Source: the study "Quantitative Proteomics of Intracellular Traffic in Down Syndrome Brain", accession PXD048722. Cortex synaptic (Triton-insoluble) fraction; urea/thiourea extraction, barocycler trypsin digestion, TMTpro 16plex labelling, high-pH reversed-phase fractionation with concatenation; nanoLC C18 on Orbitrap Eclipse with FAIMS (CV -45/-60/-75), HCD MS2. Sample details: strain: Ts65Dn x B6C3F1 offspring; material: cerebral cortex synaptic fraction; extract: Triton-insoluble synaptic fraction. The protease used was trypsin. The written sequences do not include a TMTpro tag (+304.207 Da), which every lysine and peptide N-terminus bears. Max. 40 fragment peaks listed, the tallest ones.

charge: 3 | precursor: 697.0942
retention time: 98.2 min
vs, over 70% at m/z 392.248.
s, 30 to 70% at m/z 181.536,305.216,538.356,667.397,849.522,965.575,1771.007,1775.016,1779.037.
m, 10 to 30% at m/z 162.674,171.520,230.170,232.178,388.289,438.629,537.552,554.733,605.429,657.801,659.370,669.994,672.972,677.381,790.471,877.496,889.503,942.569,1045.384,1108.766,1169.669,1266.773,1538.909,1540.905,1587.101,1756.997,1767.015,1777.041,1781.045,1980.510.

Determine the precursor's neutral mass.
From (m/z − 1.00728) × 3 we get 2088.261 Da.

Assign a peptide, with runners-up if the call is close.
SPSTISLKESK
P(correct): 99%

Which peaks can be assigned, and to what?
mz,ion
538.356,y2
667.397,y3
849.522,y10++
392.248,b1
677.381,b4
790.471,b5
877.496,b6
659.370,b4-H2O
305.216,intact tag

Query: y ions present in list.
y2, y3 and y10.

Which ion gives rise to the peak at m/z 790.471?
m/z: 790.471 | Ion: b5 | Description: the first 5 residues (SPSTI), charge 1+

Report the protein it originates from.
Protein piccolo (Pclo, Q9QYX7), residues 126 to 136.

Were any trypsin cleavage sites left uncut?
n = 1; after K8.